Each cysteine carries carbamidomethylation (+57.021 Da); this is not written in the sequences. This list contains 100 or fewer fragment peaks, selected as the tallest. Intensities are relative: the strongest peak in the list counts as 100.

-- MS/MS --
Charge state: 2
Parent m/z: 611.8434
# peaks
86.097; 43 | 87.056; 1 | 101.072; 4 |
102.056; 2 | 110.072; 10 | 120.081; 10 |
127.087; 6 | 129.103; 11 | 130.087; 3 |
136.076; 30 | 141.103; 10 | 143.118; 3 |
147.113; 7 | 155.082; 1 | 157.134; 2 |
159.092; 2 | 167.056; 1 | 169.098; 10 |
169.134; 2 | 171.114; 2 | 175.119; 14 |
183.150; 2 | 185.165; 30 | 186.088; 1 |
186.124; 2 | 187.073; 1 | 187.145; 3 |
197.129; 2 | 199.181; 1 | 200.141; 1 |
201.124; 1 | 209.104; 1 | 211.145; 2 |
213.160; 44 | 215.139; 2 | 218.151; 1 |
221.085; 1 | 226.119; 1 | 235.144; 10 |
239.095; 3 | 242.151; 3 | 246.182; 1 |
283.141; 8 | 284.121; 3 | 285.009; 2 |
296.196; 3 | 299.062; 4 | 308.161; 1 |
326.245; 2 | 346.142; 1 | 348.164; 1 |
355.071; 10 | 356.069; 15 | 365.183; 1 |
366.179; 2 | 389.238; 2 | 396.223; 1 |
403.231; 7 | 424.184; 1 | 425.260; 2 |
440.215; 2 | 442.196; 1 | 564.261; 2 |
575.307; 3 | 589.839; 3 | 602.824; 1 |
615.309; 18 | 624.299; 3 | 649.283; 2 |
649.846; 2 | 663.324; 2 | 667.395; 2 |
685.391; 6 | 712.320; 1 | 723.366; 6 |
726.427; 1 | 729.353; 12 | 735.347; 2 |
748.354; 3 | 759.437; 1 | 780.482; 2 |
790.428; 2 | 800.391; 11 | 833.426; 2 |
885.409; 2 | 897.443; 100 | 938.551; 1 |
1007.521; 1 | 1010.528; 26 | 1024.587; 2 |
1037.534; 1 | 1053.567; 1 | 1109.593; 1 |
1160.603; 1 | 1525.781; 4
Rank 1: IVLPANPDLDR
Confidence: low
Next best: LVLPANPDLDR (low)
Measured neutral mass: 1221.672 Da
Peaks accounted for, taking the likeliest candidate: immonium L/I = 86.097, immonium N = 87.056, int. PA-CO = 141.103, int. PA = 169.098, y1 = 175.119, int. LP-CO = 183.150, a2 = 185.165, int. AN = 186.088, int. LP = 211.145, b2 = 213.160, int. PAN = 283.141, y5^2+ = 308.161, b3 = 326.245, y6^2+ = 365.183, int. LPAN = 396.223, y3 = 403.231, int. NPDL = 440.215, y5 = 615.309, y6-NH3 = 712.320, y6 = 729.353, y7 = 800.391, y8 = 897.443, y9 = 1010.528, y10 = 1109.593

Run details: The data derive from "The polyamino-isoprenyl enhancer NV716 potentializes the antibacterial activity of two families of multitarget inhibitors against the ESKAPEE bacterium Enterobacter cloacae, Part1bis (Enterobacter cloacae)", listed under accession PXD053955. Organism(s): Enterobacter cloacae. Recorded for this sample: strain: ATCC 23355; material: cell lysate; extract: streptavidin enrichment of click-labelled proteins. Cleaved with trypsin. Recorded on Q Exactive Plus. Charge deconvolution was applied to those fragments whose charge was readable.